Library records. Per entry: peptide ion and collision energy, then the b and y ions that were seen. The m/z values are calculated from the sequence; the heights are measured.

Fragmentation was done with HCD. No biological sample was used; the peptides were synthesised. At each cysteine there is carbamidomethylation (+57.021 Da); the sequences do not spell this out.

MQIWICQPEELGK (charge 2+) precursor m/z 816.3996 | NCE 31
147.113(9) (y1), 204.134(11) (y2), 260.106(100) (b2), 317.218(11) (y3), 373.190(43) (b3), 446.261(9) (y4), 559.270(16) (b4), 575.304(2) (y5), 672.354(79) (b5), 800.415(7) (y7)
832.384(2) (b6), 960.445(46) (y8), 1073.530(31) (y9), 1259.609(36) (y10), 1372.693(21) (y11)

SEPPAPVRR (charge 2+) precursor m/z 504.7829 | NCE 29
175.119(4) (y1), 217.082(3) (b2), 348.219(6) (y6²⁺), 396.746(100) (y7²⁺), 527.341(2) (y4), 695.431(5) (y6), 792.484(3) (y7), 834.447(2) (b8)

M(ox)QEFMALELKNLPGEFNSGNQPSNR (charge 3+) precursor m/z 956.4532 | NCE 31
175.119(11) (y1), 276.101(17) (b2), 376.194(4) (y3), 405.144(15) (b3), 473.247(55) (y4), 552.212(7) (b4), 601.305(8) (y5), 683.253(3) (b5), 702.319(30) (y13²⁺), 715.348(8) (y6)
754.290(4) (b6), 758.861(5) (y14²⁺), 772.370(21) (y7), 859.402(31) (y8), 867.374(4) (b7), 879.930(8) (y16²⁺), 936.472(7) (y17²⁺), 947.958(4) (b16²⁺), 973.445(25) (y9), 996.417(6) (b8)
1000.993(3) (y18²⁺), 1057.535(7) (y19²⁺), 1093.053(3) (y20²⁺), 1109.501(6) (b9), 1120.513(28) (y10), 1158.574(3) (y21²⁺), 1237.596(3) (b10), 1249.556(7) (y11), 1296.629(4) (y23²⁺), 1306.577(20) (y12)
1351.638(3) (b11), 1403.630(100) (y13), 1464.723(8) (b12), 1516.714(10) (y14), 1630.757(11) (y15)

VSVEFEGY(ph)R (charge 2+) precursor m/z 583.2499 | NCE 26
175.119(5) (y1), 187.108(30) (b2), 286.176(6) (b3), 376.144(6) (y5²⁺), 415.219(15) (b4), 418.149(3) (y2), 440.665(3) (y6²⁺), 475.170(42) (y3), 490.200(17) (y7²⁺), 533.716(5) (y8²⁺)
562.287(3) (b5), 604.213(32) (y4), 751.281(100) (y5), 880.324(59) (y6), 979.392(31) (y7), 1066.424(27) (y8)

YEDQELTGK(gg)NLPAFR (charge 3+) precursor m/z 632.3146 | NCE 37
175.119(13) (y1), 245.642(5) (y4²⁺), 293.113(15) (b2), 322.187(5) (y2), 393.224(8) (y3), 408.140(5) (b3), 480.275(1) (y7²⁺), 490.277(100) (y4), 536.199(2) (b4), 603.361(17) (y5)
665.241(3) (b5), 717.404(29) (y6), 959.542(5) (y7), 1016.564(15) (y8), 1117.611(16) (y9), 1230.695(6) (y10), 1359.738(2) (y11)

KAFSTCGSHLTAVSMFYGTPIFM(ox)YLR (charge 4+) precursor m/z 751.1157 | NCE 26
175.119(11) (y1), 200.139(3) (b2), 288.203(3) (y2), 347.208(1) (b3), 373.189(4) (y5²⁺), 434.240(1) (b4), 451.266(5) (y3), 478.257(100) (y7²⁺), 488.719(8) (b9²⁺), 528.781(11) (y8²⁺)
545.261(8) (b10²⁺), 575.941(3) (b16³⁺), 595.785(8) (b11²⁺), 598.302(8) (y4), 631.303(13) (b12²⁺), 638.823(2) (y10²⁺), 649.303(3) (b18³⁺), 680.838(24) (b13²⁺), 682.985(7) (b19³⁺), 712.358(9) (y11²⁺)
715.336(37) (b20³⁺), 724.354(48) (b14²⁺), 745.370(37) (y5), 789.874(48) (b15²⁺), 858.454(12) (y6), 863.408(76) (b16²⁺), 944.940(13) (b17²⁺), 955.507(96) (y7), 973.450(18) (b18²⁺), 976.431(2) (b9)
1013.512(5) (y17²⁺), 1023.974(12) (b19²⁺), 1056.555(5) (y8), 1089.515(3) (b10), 1113.576(18) (y9), 1276.639(4) (y10), 1360.668(3) (b13), 1423.708(1) (y11)

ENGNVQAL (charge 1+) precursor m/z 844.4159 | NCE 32
132.102(45) (y1), 244.093(39) (b2), 301.114(27) (b3), 331.198(42) (y3), 415.157(100) (b4), 514.226(97) (b5), 713.321(24) (b7)

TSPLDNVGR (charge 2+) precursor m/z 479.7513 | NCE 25
189.087(7) (b2), 385.711(100) (y7²⁺), 429.227(4) (y8²⁺), 445.252(2) (y4), 560.279(9) (y5), 673.363(5) (y6), 770.416(19) (y7)

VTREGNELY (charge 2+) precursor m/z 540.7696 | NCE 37
182.081(37) (y1), 201.123(2) (b2), 295.165(8) (y2), 329.169(2) (b6²⁺), 357.224(5) (b3), 393.691(5) (b7²⁺), 486.267(2) (b4), 543.289(3) (b5), 657.331(29) (b6), 786.374(100) (b7)
880.416(2) (y7), 899.458(9) (b8), 981.464(3) (y8)

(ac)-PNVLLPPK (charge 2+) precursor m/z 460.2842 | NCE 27
147.113(12) (y1), 244.166(8) (y2), 254.114(29) (b2), 341.218(100) (y3), 353.182(47) (b3), 454.302(29) (y4), 466.266(40) (b4), 567.386(36) (y5), 579.350(6) (b5), 666.455(14) (y6)
780.498(19) (y7)

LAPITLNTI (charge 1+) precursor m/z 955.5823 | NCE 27
185.128(2) (b2), 233.150(3) (y2), 282.181(13) (b3), 347.193(8) (y3), 395.265(8) (b4), 460.277(4) (y4), 496.313(21) (b5), 561.324(14) (y5), 609.397(23) (b6), 723.440(11) (b7)
771.461(100) (y7), 824.488(9) (b8), 842.498(3) (y8)

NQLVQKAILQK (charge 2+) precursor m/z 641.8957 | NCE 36
147.113(88) (y1), 243.109(55) (b2), 275.171(49) (y2), 356.193(52) (b3), 388.255(100) (y3), 391.730(17) (b7²⁺), 455.261(20) (b4), 501.340(38) (y4), 572.377(48) (y5), 711.415(37) (b6)
782.452(92) (b7), 895.536(73) (b8), 1008.620(21) (b9)

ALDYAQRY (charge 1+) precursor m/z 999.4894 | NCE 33
182.081(2) (y1), 185.128(4) (b2), 300.155(19) (b3), 338.182(4) (y2), 463.219(8) (b4), 466.241(4) (y3), 534.256(8) (b5), 537.278(21) (y4), 700.341(100) (y5), 815.368(4) (y6)
818.416(11) (b7)

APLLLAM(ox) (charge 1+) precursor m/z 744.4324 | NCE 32
166.053(29) (y1), 169.097(21) (b2), 237.090(39) (y2), 282.181(79) (b3), 350.174(25) (y3), 395.265(100) (b4), 463.258(16) (y4), 508.349(64) (b5), 579.386(26) (b6), 673.395(6) (y6)